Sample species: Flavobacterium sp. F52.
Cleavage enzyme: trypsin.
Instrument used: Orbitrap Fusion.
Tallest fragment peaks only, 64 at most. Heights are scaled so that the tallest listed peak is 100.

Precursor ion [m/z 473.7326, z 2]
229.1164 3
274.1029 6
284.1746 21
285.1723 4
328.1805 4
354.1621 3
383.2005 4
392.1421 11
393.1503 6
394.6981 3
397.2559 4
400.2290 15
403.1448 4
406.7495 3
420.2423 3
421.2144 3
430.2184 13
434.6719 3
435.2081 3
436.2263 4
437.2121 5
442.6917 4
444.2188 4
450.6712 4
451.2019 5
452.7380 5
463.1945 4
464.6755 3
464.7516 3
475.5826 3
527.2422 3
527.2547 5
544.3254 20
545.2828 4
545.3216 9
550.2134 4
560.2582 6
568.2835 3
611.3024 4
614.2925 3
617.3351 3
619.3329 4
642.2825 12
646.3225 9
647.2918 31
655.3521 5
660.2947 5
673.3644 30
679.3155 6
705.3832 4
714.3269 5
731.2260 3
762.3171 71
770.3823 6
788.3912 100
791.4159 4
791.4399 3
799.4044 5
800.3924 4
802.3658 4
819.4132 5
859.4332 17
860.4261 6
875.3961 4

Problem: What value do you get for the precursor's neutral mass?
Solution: 945.451 Da, which is the difference m/z − 1.00728 multiplied by 2.

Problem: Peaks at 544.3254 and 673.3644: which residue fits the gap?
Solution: The residue matching the gap of 129.0390 is glutamate (E), residue mass 129.0426.

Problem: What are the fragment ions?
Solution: 274.1029 [b3], 284.1746 [y2], 328.1805 [y5-H2O^2], 392.1421 [int(DEF)], 394.6981 [y6^2], 397.2559 [y3], 403.1448 [b4], 421.2144 [y7-H2O^2], 430.2184 [y7^2], 544.3254 [y4], 550.2134 [b5], 655.3521 [y5-H2O], 673.3644 [y5], 770.3823 [y6-H2O], 788.3912 [y6], 859.4332 [y7]

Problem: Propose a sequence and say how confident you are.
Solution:
* SADEFIHK: 99%